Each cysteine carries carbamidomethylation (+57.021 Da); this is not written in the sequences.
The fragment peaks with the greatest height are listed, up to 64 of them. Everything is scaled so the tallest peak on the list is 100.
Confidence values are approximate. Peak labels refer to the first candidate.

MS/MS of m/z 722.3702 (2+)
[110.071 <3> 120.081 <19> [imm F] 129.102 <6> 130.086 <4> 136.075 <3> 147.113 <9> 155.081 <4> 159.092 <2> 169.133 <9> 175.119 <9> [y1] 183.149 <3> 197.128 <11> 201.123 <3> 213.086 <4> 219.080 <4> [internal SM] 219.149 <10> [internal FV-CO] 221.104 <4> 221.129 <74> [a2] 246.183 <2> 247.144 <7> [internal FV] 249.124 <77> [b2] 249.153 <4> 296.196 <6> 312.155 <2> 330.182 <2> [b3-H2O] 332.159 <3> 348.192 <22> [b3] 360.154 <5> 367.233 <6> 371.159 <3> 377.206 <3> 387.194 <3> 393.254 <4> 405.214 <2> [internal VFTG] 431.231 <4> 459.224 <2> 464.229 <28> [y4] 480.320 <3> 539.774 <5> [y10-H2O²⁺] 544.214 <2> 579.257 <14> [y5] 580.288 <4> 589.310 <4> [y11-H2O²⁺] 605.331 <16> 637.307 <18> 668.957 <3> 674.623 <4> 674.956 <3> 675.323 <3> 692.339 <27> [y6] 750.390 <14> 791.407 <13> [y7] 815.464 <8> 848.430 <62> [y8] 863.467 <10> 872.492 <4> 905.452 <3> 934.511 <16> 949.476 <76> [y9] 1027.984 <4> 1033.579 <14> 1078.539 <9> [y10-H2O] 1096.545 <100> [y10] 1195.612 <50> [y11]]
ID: TFVFTGVLDSMAR [very strong, 99%]
PTMs: none
Precursor mass error: +2.1 ppm
Matched intensity: 72%
Backbone bonds with an ion: 9 of 12
Species: Toxoplasma gondii
Observed mass: 1442.726 Da
Order taken from the database: T1-F2, S10-A12

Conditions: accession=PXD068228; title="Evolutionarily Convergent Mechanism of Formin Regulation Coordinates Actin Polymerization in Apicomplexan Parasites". organism=Toxoplasma gondii ME49. Sample details: strain: ME49; extract: in-gel tryptic digest. Protein digestion was performed with trypsin. Run on Orbitrap Eclipse.